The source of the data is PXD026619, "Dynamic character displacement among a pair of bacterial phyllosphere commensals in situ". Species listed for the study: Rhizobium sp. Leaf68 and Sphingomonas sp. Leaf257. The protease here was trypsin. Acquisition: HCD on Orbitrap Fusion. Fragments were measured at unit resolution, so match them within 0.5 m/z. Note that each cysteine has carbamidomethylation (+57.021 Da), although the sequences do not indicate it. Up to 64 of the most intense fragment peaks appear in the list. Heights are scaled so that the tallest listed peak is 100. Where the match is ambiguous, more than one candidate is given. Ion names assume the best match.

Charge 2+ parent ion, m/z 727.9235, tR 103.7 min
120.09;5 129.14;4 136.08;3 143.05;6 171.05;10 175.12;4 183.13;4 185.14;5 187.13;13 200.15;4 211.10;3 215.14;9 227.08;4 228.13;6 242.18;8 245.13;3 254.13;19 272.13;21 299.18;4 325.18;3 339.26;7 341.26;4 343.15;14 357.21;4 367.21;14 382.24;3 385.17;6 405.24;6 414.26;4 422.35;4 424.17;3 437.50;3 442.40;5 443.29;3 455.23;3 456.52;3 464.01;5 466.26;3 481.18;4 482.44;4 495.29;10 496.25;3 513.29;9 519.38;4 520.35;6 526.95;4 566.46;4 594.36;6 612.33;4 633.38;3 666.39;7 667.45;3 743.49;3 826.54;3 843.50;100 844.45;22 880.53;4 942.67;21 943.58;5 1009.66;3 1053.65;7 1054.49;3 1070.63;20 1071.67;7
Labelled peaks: 175.12 (y1), 405.24 (y3), 520.35 (y4), 633.38 (y5), 843.50 (y7), 942.67 (y8), 1070.63 (y9), 171.05 (b2), 272.13 (b3), 385.17 (b4), 513.29 (b5), 612.33 (b6), 826.54 (y7-NH3), 1053.65 (y9-NH3), 254.13 (b3-H2O), 367.21 (b4-H2O), 495.29 (b5-H2O), 594.36 (b6-H2O), 143.05 (a2), 357.21 (a4), 844.45 (y7 M+1), 943.58 (y8 M+1), 1054.49 (y9-NH3 M+1), 1071.67 (y9 M+1)
Peptide: AVTIQVPLLDMVR (prob. 99%)
Modifications: none; Molecular formula: C65H115N17O18S; Intensity explained: 63%; Backbone bonds with an ion: 9 of 12; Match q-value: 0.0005; Residues the ladder does not order: A1-V2, P7-L8, M11-V12